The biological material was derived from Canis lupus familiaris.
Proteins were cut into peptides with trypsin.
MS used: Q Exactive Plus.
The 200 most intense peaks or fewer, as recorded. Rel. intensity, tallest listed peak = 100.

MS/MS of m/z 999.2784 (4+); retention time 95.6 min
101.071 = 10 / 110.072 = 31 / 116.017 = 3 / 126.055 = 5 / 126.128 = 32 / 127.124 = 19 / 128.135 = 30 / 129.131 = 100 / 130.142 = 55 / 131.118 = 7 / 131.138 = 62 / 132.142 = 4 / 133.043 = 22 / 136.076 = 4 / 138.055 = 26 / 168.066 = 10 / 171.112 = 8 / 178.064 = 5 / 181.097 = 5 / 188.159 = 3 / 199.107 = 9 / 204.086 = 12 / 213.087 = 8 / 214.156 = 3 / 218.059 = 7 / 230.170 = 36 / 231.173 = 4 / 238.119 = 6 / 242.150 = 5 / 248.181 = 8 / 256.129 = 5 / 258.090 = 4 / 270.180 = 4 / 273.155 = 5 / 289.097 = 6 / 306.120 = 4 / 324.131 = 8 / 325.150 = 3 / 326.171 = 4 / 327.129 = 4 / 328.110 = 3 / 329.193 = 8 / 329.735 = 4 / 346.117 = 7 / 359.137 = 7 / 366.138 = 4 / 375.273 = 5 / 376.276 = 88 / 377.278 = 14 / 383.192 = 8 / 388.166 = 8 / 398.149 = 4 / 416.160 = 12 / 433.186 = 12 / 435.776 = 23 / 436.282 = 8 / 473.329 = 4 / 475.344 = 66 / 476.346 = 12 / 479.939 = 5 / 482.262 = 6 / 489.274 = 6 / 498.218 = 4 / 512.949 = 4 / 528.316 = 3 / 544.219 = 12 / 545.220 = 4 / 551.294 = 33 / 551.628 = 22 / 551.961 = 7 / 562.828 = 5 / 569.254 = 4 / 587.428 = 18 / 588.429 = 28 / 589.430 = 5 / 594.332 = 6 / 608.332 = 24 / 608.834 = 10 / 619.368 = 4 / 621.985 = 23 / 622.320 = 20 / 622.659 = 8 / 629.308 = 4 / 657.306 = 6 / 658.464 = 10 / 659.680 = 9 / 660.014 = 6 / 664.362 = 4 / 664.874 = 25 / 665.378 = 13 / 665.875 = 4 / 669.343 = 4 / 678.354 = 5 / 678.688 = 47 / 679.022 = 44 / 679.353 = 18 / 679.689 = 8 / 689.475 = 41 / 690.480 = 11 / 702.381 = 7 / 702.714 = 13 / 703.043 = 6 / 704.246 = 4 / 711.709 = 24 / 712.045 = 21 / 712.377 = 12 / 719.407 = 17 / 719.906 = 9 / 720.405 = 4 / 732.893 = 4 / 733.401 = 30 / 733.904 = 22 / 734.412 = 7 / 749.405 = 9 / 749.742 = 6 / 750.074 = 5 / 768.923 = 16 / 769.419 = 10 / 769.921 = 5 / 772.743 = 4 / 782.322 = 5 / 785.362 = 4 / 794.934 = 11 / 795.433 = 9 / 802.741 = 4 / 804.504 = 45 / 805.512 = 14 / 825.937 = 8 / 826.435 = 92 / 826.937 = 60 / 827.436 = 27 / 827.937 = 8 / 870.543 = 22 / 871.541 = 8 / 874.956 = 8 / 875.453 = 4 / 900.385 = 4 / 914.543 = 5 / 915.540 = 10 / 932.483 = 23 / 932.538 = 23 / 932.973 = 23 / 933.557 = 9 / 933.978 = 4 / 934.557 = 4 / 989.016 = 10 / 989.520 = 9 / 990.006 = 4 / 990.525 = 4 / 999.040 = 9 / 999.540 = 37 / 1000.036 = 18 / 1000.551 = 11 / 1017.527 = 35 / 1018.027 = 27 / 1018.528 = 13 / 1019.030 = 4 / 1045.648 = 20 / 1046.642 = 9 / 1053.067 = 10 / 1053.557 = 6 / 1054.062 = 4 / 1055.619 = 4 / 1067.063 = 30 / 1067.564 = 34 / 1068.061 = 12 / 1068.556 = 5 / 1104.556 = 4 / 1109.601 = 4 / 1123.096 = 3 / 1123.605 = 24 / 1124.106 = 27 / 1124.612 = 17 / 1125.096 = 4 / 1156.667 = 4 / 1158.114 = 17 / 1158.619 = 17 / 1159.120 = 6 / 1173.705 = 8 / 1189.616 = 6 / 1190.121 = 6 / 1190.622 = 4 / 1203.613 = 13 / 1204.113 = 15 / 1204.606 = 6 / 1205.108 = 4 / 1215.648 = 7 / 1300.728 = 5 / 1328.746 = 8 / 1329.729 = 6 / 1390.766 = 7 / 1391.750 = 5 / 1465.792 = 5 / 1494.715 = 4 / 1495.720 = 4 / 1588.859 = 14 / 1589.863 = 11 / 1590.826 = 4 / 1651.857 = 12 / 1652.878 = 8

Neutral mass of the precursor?
Result 3993.084 Da; calc: (m/z − 1.00728) × 4.

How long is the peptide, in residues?
Residues: 31.

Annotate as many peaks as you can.
376.276 y1, 475.344 y2, 588.429 y3, 689.475 y4, 804.504 y5, 1045.648 y7, 1173.705 y8, 1390.766 y10, 1588.859 y12, 794.934 y12^2, 587.428 b1, 658.464 b2, 329.735 b2^2, 870.543 b4, 435.776 b4^2, 1055.619 b7, 528.316 b7^2, 1215.648 b8, 608.332 b8^2, 1328.746 b9, 664.874 b9^2, 1465.792 b10, 733.401 b10^2, 489.274 b10^3, 768.923 b11^2, 512.949 b11^3, 1651.857 b12, 826.435 b12^2, 551.294 b12^3, 874.956 b13^2, 932.483 b14^2, 621.985 b14^3, 989.016 b15^2, 659.680 b15^3, 1017.527 b16^2, 678.688 b16^3, 1067.063 b17^2, 711.709 b17^3, 1123.605 b18^2, 749.405 b18^3, 1203.613 b19^2, 802.741 b19^3, 914.543 y6-H2O, 915.540 y6-NH3, 1156.667 y8-NH3, 171.112 internal LG, 181.097 internal PT-H2O, 199.107 internal PT, 213.087 internal PD, 214.156 internal QL-CO, 218.059 internal GC[+57.0215], 238.119 internal PTG-H2O, 242.150 internal QL, 256.129 internal PTG, 258.090 internal C[+57.0215]P, 270.180 internal LGV, 289.097 internal C[+57.0215]Q, 324.131 internal HAD, 326.171 internal PDL, 346.117 internal GC[+57.0215]Q, 359.137 internal C[+57.0215]PT, 383.192 internal PDLG, 388.166 internal GGC[+57.0215]L, 416.160 internal C[+57.0215]PTG, 482.262 internal PDLGV, 544.219 internal PTGC[+57.0215]Q, 657.306 internal PTGC[+57.0215]QL, 101.071 imm(Q), 110.072 imm(H), 133.043 imm(C(cam)), 230.170 whole tag, 126.128 reporter ion, 127.124 reporter ion, 128.135 reporter ion, 129.131 reporter ion, 130.142 reporter ion, 131.138 reporter ion, 132.142 reporter ion M+1, 231.173 whole tag M+1, 377.278 y1 M+1, 436.282 b4^2 M+1, 476.346 y2 M+1, 545.220 internal PTGC[+57.0215]Q M+1, 551.628 b12^3 M+1, 551.961 b12^3 M+2, 589.430 y3 M+1, 608.834 b8^2 M+1, 622.320 b14^3 M+1, 622.659 b14^3 M+2, 660.014 b15^3 M+1, 665.378 b9^2 M+1, 665.875 b9^2 M+2, 679.022 b16^3 M+1, 679.353 b16^3 M+2, 679.689 b16^3 M+3, 690.480 y4 M+1, 712.045 b17^3 M+1, 712.377 b17^3 M+2, 733.904 b10^2 M+1, 734.412 b10^2 M+2, 749.742 b18^3 M+1, 750.074 b18^3 M+2, 769.419 b11^2 M+1, 769.921 b11^2 M+2, 795.433 y12^2 M+1, 805.512 y5 M+1, 826.937 b12^2 M+1, 827.436 b12^2 M+2, 827.937 b12^2 M+3, 871.541 b4 M+1, 875.453 b13^2 M+1, 989.520 b15^2 M+1, 1018.027 b16^2 M+1, 1018.528 b16^2 M+2, 1019.030 b16^2 M+3, 1067.564 b17^2 M+1, 1068.061 b17^2 M+2, 1068.556 b17^2 M+3, 1124.106 b18^2 M+1, 1124.612 b18^2 M+2, 1204.113 b19^2 M+1, 1204.606 b19^2 M+2, 1205.108 b19^2 M+3, 1589.863 y12 M+1

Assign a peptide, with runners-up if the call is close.
[+229.1629]-K[+229.1629]APDAGGC[+57.0215]LHADPDLGVLC[+57.0215]PTGC[+57.0215]QLQDTLVK[+229.1629] (very high, 99%)

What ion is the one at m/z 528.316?
At m/z 528.316: b7^2, corresponding to the first 7 residues (KAPDAGG), charge 2+.

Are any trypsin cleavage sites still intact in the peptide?
It contains 1, located after K1.

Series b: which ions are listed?
b1, b2, b4, b7, b8, b9, b10, b11, b12, b13, b14, b15, b16, b17, b18 and b19.